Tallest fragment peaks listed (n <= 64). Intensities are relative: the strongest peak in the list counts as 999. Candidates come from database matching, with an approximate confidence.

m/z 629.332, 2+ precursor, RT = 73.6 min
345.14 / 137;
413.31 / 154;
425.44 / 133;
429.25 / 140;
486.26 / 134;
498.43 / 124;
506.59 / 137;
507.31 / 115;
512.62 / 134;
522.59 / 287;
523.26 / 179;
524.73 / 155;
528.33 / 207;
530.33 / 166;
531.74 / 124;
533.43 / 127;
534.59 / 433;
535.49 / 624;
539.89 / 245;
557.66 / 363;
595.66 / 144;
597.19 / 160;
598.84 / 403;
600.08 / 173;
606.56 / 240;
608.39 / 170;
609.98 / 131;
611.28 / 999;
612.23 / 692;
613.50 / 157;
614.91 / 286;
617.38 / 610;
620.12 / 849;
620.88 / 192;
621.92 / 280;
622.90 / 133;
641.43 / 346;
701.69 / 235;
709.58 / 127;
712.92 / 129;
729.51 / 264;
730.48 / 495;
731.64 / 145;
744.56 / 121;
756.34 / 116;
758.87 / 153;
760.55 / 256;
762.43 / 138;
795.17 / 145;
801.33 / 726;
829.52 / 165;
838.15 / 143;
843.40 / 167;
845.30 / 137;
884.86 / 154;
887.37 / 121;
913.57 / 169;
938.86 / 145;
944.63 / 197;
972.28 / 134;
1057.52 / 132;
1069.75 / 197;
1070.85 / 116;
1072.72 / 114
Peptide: VSDLLLSTDER[Label:13C(6)15N(4)]
Match confidence: 0.99
Modified residues: a heavy SILAC label on R11 | Chemical formula: C46[13C]6H90N10[15N]4O21 | Share of listed intensity explained: 23% | From protein: Fatty acid synthase (Fasn, P19096) | Position in protein: 534-544
Ion assignments: 429.25 [y3], 528.33 [b5], 530.33 [y4], 617.38 [y5], 620.12 [p-H2O++], 641.43 [b6], 730.48 [y6], 731.64 [y6 13C], 829.52 [b8], 843.40 [y7], 944.63 [b9]

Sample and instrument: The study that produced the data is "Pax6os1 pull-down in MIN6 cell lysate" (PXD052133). The sample was taken from Mus musculus. Proteolysis was carried out with trypsin. Fragment spectra were generated by CID and measured on Orbitrap Fusion. Fragment m/z values are accurate only to about 0.5.